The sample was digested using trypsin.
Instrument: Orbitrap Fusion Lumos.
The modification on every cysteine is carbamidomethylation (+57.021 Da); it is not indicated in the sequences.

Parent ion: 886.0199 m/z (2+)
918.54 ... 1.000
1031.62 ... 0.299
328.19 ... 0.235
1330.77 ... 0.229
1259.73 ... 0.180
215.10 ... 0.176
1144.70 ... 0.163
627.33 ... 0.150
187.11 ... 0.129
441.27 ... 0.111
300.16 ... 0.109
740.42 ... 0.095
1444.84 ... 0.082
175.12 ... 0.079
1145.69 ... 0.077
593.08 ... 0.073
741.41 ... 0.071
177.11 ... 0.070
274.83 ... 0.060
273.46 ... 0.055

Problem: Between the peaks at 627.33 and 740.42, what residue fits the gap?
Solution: The residue mass of leucine or isoleucine (L/I) is 113.08, which matches the gap of 113.09.

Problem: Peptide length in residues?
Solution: It has 16 residues.

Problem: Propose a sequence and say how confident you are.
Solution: DVILADLLPSLAVYLR
Reliability: 99%
Other candidates: none close

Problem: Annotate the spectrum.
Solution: {"175.12": "y1", "918.54": "y8", "1031.62": "y9", "1144.70": "y10", "1259.73": "y11", "1330.77": "y12", "215.10": "b2", "328.19": "b3", "441.27": "b4", "627.33": "b6", "740.42": "b7", "187.11": "a2", "300.16": "int LAD"}

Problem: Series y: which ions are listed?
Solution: y1, y8, y9, y10, y11 and y12.

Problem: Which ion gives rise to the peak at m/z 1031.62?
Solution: The m/z 1031.62 peak is y9, meaning the last 9 residues (LPSLAVYLR), charge 1+.

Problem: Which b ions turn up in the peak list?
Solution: b2, b3, b4, b6 and b7.

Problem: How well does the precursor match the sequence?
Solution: -2.2 ppm, based on a calculated m/z of 886.0218.